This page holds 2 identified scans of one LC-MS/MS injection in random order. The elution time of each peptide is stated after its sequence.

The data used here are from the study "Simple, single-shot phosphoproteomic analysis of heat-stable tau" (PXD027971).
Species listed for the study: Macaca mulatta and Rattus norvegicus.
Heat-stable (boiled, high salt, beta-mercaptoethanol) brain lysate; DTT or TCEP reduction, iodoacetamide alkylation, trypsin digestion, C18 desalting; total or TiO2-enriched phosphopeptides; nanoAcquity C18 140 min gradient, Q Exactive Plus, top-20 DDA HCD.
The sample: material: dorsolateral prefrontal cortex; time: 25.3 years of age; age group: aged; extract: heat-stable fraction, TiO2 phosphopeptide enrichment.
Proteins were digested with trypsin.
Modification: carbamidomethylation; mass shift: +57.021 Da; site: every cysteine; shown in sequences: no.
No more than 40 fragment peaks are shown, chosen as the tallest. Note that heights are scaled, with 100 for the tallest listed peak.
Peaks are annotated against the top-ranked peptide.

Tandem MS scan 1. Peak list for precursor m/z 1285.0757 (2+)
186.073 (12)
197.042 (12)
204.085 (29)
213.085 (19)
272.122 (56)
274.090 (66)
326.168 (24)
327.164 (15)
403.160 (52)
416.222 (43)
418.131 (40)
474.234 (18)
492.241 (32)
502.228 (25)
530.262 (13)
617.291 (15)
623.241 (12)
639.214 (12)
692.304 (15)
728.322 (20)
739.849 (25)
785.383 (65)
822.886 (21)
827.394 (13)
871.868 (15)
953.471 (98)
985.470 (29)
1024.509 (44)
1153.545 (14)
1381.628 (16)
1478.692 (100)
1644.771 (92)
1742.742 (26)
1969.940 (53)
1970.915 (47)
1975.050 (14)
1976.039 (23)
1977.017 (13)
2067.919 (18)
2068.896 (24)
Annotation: 1478.692 = y15; 953.471 = y10; 1644.771 = y17-H3PO4; 785.383 = y8; 272.122 = b3; 1969.940 = y20-H3PO4; 403.160 = b4; 1024.509 = y11; 416.222 = y4; 985.470 = y20-H3PO4++; 1742.742 = y17; 739.849 = y15++; 502.228 = b5; 326.168 = internal PDL; 822.886 = y17-H3PO4++; 213.085 = internal PD; 2067.919 = y20; 474.234 = a5; 1381.628 = y14; 617.291 = y6; 327.164 = internal APAS; 871.868 = y17++; 1153.545 = y12; 530.262 = y5; 827.394 = b8
Best hit: AAEMVPDLPS(+79.97)PPMEAPAPASNPSGR, probability 0.99
RT (min): 123.4

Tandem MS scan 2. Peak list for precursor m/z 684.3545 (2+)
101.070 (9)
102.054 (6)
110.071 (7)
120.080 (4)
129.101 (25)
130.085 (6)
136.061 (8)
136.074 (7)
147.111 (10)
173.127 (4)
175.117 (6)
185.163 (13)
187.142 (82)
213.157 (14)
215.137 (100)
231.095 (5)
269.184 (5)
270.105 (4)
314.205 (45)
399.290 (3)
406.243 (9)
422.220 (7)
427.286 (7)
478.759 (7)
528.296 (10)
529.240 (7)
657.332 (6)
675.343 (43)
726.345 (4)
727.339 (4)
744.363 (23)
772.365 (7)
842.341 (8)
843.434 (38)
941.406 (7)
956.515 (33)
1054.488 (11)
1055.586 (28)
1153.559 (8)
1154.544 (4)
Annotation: 215.137 = b2; 187.142 = a2; 314.205 = b3; 675.343 = y6; 843.434 = y8-H3PO4; 956.515 = y9-H3PO4; 1055.586 = y10-H3PO4; 129.101 = y1-H2O; 744.363 = y7-H3PO4; 213.157 = internal LV; 185.163 = internal LV-CO; 1054.488 = y9; 528.296 = y10-H3PO4++; 147.111 = y1; 406.243 = y3; 1153.559 = y10; 842.341 = y7; 941.406 = y8; 478.759 = y9-H3PO4++; 427.286 = b4; 529.240 = internal PGDMK; 422.220 = y8-H3PO4++; 657.332 = y6-H2O; 130.085 = y1-NH3; 270.105 = internal PGD; 399.290 = a4
Best hit: TLVLVS(+79.97)PGDMKK, probability 0.99
RT (min): 93.0